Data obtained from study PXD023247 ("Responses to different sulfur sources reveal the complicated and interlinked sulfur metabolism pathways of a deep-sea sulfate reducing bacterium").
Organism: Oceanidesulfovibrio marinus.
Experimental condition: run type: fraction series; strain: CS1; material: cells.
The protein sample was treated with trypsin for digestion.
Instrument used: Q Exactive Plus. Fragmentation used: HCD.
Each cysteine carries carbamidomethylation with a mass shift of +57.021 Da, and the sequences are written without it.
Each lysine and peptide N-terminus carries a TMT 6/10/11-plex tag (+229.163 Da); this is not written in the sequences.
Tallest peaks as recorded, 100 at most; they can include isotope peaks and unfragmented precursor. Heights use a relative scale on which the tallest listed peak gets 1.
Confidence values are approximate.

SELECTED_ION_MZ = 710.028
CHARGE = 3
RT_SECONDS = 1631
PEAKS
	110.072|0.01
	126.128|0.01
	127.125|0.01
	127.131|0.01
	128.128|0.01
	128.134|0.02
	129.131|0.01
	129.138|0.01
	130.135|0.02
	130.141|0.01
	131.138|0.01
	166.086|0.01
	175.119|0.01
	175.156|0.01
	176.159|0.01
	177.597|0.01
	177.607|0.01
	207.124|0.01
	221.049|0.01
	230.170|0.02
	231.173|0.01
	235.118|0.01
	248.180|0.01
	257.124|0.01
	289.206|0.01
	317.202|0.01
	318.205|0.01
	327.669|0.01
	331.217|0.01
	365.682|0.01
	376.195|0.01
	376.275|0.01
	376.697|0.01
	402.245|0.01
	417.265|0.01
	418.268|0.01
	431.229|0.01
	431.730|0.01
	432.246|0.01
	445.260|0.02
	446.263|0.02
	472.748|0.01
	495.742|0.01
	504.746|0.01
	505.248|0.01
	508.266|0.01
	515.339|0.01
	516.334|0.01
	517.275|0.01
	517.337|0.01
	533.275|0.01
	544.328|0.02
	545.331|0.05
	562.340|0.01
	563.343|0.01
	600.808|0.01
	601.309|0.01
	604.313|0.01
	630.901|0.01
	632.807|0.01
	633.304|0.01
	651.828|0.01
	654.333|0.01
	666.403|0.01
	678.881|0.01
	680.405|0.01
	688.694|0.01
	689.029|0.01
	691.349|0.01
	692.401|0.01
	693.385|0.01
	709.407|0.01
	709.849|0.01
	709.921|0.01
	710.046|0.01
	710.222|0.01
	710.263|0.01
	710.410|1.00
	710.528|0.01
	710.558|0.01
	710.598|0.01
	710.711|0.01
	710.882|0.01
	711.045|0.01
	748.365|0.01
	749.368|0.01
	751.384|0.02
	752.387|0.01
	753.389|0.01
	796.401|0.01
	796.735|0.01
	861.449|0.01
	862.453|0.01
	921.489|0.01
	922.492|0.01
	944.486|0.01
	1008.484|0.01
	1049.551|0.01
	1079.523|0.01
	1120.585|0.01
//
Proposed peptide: SSEASGLM[Oxidation]AQGLPHDLNR
Match probability: 99%
Modifications: oxidation on M8
Chemical formula: C85[13C]4H147N26[15N]O31S
Calculated mass: 2127.0582 Da
Explained intensity: 16%
Bond coverage: 14 of 17
Measured neutral mass: 2127.062 Da
Residues whose order the peaks leave open: S2-E3, G11-L12, L16-N17
Fragment ions: 110.072 immonium H, 126.128 tag reporter, 127.125 tag reporter, 127.131 tag reporter, 128.128 tag reporter, 128.134 tag reporter, 129.131 tag reporter, 129.138 tag reporter, 130.135 tag reporter, 130.141 tag reporter, 131.138 tag reporter, 175.119 y1, 230.170 cleaved tag, 231.173 cleaved tag+i, 257.124 int AQG, 289.206 a1, 317.202 b1, 318.205 b1+i, 327.669 y5^2, 376.195 y6^2, 376.697 y6^2+i, 402.245 y3, 517.275 y4, 533.275 b3, 604.313 b4, 654.333 y5, 688.694 prec-CH4SO^3, 689.029 prec-CH4SO^3+i, 691.349 b5, 748.365 b6, 749.368 b6+i, 751.384 y6, 752.387 y6+i, 753.389 y6+2i, 861.449 b7, 862.453 b7+i, 921.489 y8, 922.492 y8+i, 944.486 b8-CH4SO, 1008.484 b8, 1049.551 y9, 1079.523 b9, 1120.585 y10